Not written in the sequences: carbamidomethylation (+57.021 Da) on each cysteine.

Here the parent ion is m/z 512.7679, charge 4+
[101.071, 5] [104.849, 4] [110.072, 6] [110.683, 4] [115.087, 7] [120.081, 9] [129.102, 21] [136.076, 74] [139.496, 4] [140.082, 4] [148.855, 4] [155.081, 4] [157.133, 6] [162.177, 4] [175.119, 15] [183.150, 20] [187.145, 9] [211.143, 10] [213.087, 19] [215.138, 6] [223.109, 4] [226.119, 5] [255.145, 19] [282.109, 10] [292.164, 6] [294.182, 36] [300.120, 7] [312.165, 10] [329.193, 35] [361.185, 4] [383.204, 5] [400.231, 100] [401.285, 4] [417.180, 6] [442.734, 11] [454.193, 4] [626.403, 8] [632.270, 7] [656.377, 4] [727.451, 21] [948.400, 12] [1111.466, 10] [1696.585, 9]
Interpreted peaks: 101.07 immonium Q, 136.08 immonium Y, 155.08 internal GP, 175.12 y(1), 183.15 internal PL-CO, 187.15 internal LT-CO, 211.14 internal PL, 213.09 internal PD, 215.14 internal LT, 226.12 internal AGP, 255.15 y(2)-NH3, 282.11 internal PDS-H2O, 292.16 b(2), 300.12 internal PDS, 312.17 y(3)-NH3, 329.19 y(3), 383.20 y(4)-NH3, 400.23 y(4), 626.40 y(6), 632.27 b(5)-NH3, 727.45 y(7), 948.40 b(8), 1111.47 b(9)
Possible sequences:
  YKQDNPDSYPLTILAGPR | 90%
Formula: C92H142N24O29
Monoisotopic mass: 2047.0375 Da
Precursor error: +2.5 ppm
Explained intensity: 73%
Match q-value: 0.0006
Residues whose order the peaks leave open: Y1-K2, Q3-S8, P10-L11, G16-P17

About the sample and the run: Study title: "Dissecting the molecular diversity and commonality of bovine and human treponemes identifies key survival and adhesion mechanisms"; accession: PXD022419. Conditions of this sample: material: cell pellet. The peptides come from proteins digested with trypsin. Run on Q Exactive.